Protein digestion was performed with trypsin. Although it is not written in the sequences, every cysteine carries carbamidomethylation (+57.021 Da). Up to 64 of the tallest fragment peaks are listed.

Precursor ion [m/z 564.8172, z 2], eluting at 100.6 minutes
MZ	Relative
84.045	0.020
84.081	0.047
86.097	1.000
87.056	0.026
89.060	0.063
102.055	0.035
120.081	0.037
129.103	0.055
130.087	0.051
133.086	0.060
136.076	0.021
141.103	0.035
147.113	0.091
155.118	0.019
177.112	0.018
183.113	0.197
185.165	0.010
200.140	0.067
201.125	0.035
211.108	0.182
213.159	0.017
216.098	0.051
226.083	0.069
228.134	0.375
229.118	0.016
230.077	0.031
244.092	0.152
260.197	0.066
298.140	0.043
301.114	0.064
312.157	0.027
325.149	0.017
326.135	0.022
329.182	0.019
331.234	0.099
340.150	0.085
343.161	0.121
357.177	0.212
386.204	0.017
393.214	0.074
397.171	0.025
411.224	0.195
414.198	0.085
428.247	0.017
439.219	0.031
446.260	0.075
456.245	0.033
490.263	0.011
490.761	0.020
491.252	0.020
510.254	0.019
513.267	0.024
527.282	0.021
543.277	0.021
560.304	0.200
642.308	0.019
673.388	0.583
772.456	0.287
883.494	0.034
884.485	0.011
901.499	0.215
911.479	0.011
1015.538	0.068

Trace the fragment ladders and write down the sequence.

At charge 2+, a precursor m/z of 564.8172 gives a neutral mass of 1127.620 Da.

y series (read from the C-terminus; start 19.018, water plus a proton):
y1 147.113: +128.095 = K
y2 260.197: +113.084 = L/I
y3 331.234: +71.037 = A
y4 446.260: +115.026 = D
y5 560.304: +114.044 = N
y6 673.388: +113.084 = L/I
y7 772.456: +99.068 = V
y8 901.499: +129.043 = E
y9 1015.538: +114.039 = N
Step from the last y ion to MH+: 113.09 = L/I

With a proton (1.007) as the starting point, the b ladder from the N-terminus reads:
b2 228.134: +227.127 = maybe A + R, or L/I + N, or Q + V; order not shown
b3 357.177: +129.043 = E
b4 456.245: +99.068 = V

The match is the peptide INEVLNDALK. Its calculated mass is 1127.619 Da. The ladders do not distinguish L from I.

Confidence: very strong
Peak identities:
86.097	imm(L/I)
673.388	y6
228.134	b2
772.456	y7
901.499	y8
357.177	b3
560.304	y5
211.108	b2-NH3
244.092	internal NE
343.161	internal NEV
331.234	y3
147.113	y1
340.150	b3-NH3
414.198	internal LNDA
446.260	y4
226.083	internal NE-H2O
1015.538	y9
200.140	a2
260.197	y2
301.114	internal NDA
129.103	y1-H2O
130.087	y1-NH3
216.098	internal NE-CO
84.081	imm(K-NH3)
102.055	imm(E)
201.125	internal EV-CO
883.494	y8-H2O
456.245	b4
230.077	internal ND
439.219	b4-NH3
87.056	imm(N)
543.277	y5-NH3
84.045	imm(E-H2O)
329.182	a3
325.149	internal NEV-H2O
428.247	y4-H2O
213.159	internal VL
229.118	internal EV
185.165	internal VL-CO